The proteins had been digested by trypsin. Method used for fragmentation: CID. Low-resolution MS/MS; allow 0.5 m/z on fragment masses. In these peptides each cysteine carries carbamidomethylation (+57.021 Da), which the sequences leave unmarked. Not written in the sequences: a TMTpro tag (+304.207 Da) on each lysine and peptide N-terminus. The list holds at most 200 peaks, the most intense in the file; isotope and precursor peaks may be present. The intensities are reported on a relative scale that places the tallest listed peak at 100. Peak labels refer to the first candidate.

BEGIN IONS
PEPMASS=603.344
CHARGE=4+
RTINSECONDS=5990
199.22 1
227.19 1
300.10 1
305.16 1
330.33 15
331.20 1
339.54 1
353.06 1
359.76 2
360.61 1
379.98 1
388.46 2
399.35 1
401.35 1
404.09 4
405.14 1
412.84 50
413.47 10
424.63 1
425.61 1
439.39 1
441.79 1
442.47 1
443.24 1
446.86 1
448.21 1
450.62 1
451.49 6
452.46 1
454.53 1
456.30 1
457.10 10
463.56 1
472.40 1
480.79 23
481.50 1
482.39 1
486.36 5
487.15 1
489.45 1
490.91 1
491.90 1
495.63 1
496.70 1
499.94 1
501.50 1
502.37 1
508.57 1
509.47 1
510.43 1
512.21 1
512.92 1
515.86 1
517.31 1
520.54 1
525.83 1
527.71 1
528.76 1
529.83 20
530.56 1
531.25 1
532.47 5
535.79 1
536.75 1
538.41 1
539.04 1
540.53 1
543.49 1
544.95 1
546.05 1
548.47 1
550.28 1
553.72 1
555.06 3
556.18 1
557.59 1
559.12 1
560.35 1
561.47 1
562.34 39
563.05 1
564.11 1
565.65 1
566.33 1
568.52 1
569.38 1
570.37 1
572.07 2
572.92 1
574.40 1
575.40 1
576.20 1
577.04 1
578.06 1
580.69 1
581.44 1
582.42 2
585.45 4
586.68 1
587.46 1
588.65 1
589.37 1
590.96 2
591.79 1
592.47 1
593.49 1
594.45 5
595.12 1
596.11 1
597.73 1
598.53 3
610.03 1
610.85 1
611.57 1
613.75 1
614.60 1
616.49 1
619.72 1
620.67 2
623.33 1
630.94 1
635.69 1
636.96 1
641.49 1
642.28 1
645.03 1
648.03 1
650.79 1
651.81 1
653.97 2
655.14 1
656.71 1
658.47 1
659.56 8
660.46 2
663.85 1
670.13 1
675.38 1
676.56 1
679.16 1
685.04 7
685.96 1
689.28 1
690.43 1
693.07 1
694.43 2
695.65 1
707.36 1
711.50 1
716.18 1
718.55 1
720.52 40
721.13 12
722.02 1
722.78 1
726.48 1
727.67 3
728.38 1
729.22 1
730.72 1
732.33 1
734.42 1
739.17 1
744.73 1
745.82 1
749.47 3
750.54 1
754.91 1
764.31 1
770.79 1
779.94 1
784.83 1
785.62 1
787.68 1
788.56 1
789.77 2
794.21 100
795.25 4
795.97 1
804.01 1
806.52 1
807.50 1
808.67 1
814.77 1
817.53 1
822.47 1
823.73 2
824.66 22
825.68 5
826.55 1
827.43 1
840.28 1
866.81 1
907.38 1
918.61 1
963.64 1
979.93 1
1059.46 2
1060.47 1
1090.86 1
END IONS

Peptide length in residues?
It contains 12 residues.

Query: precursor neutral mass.
2409.347 Da, calculated as (m/z − 1.00728) × 4.

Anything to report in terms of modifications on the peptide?
No modifications to list.

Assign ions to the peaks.
598.53 -> y2+, 727.67 -> y3+, 824.66 -> y4+, 412.84 -> y4++, 486.36 -> y5++, 555.06 -> b4++, 620.67 -> b5++, 685.04 -> b6++, 720.52 -> b7++, 794.21 -> b8++, 825.68 -> y4+ iso1

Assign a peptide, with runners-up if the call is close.
1. IKEEMEAFPEKF (prob. 99%)